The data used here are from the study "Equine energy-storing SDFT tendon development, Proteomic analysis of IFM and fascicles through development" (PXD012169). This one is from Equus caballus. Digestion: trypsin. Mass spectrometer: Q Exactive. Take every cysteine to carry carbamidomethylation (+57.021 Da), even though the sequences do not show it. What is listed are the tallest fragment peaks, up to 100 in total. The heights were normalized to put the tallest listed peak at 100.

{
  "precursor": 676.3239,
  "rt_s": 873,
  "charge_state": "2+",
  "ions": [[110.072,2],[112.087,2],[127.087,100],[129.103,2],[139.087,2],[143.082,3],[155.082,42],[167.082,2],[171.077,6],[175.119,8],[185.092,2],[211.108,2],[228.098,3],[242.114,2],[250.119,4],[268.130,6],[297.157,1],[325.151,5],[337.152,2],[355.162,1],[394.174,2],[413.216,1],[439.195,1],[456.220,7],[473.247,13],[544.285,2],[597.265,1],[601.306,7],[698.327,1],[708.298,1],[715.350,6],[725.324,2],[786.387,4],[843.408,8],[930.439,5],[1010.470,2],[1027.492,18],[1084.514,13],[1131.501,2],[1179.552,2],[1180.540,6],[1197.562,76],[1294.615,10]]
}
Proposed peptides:
* GPP[Oxidation]GPSGANGAP[Oxidation]GQR [75%]
Precursor neutral mass: 1350.633 Da
Ion assignments: R-NH3 immonium = 112.087; a2 = 127.087; internal P[Oxidation]G-CO = 143.082; b2 = 155.082; internal PS-H2O = 167.082; internal P[Oxidation]G = 171.077; y1 = 175.119; internal PS = 185.092; internal PP[Oxidation] = 211.108; internal GPS = 242.114; b3-H2O = 250.119; b3 = 268.130; a4 = 297.157; b4 = 325.151; internal P[Oxidation]GPS = 355.162; y4-NH3 = 456.220; y4 = 473.247; y5 = 544.285; y6 = 601.306; y7-NH3 = 698.327; y7 = 715.350; y8 = 786.387; y9 = 843.408; y10 = 930.439; y11-NH3 = 1010.470; y11 = 1027.492; y12 = 1084.514; y13-H2O = 1179.552; y13-NH3 = 1180.540; y13 = 1197.562; y14 = 1294.615